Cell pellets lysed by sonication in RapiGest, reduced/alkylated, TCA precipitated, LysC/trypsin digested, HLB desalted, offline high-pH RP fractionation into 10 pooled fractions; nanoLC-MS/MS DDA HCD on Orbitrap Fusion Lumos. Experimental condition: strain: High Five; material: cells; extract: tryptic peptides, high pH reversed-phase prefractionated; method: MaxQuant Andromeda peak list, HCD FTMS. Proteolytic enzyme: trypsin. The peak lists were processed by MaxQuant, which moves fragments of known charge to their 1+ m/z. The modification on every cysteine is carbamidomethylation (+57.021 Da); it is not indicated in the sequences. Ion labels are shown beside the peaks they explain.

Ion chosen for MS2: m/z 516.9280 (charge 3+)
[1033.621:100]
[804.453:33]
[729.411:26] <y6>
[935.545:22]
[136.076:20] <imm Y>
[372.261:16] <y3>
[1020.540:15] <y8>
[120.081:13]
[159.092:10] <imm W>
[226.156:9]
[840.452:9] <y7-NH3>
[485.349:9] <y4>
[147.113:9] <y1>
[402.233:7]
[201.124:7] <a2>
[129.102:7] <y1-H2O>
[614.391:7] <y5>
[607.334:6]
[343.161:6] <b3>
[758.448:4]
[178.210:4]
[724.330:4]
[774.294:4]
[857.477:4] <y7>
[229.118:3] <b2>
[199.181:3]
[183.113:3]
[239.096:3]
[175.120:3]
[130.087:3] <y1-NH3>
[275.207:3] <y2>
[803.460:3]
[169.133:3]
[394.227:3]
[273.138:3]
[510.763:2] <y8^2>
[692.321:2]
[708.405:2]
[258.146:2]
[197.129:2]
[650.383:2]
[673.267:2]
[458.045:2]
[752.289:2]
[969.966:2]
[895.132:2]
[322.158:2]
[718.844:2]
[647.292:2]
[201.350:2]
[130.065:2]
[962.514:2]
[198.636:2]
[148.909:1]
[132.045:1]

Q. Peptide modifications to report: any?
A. Yes, it carries deamidation on N7.

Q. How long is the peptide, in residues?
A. The peptide is 12 residues long.

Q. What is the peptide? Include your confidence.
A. LDNWYQN(deam)ELPKK [0.99]

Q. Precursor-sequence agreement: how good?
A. Using the theoretical m/z of 516.9279, one obtains an error of +0.1 ppm.

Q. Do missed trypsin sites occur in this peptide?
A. Missed sites: 1, after K11.

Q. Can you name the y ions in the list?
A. y1, y2, y3, y4, y5, y6, y7 and y8.